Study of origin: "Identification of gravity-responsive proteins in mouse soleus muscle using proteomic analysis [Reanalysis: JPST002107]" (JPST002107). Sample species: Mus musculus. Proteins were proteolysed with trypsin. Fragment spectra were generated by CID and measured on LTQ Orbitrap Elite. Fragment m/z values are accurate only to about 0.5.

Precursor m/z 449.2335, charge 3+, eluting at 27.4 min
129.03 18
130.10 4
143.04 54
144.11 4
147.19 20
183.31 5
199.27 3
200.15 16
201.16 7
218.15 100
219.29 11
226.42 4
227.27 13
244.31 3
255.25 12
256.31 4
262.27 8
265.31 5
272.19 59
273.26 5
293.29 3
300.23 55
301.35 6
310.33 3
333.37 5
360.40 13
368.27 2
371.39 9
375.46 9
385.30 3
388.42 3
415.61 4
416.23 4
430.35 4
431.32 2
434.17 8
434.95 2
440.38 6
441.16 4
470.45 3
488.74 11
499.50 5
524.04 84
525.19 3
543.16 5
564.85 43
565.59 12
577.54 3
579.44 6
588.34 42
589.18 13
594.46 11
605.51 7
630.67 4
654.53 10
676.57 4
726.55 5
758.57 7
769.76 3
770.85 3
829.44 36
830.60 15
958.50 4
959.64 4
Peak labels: 147.19 -> y(1) +K, 218.15 -> y(2) +A, 333.37 -> y(3) +D, 577.54 -> y(5) +PF, 488.74 -> y(8)^2 +QNR, 524.04 -> y(9)^2 +A, 588.34 -> y(10)^2 +E, 300.23 -> b(2) +[Carbamidomethyl]-IE, 371.39 -> b(3) +A, 385.30 -> b(6)^2 +QNR, 564.85 -> b(9)^2 +PFD, 129.03 -> y(1)-H2O, 200.15 -> y(2)-H2O, 143.04 -> a(1), 272.19 -> a(2)
Sequence: [Carbamidomethyl]-IEAQNRPFDAK, 85%
Elemental formula: C58H92N18O19
Calculated mass: 1344.6786 Da
Precursor mass error: +0.0 ppm
Share of listed intensity explained: 62%
Cleavages seen: 7 of 10
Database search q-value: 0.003
Source protein: Myosin-2 (Myh2, G3UW82)
Taxon: Mus musculus
Order not shown by the fragments: Q4-R6, P7-F8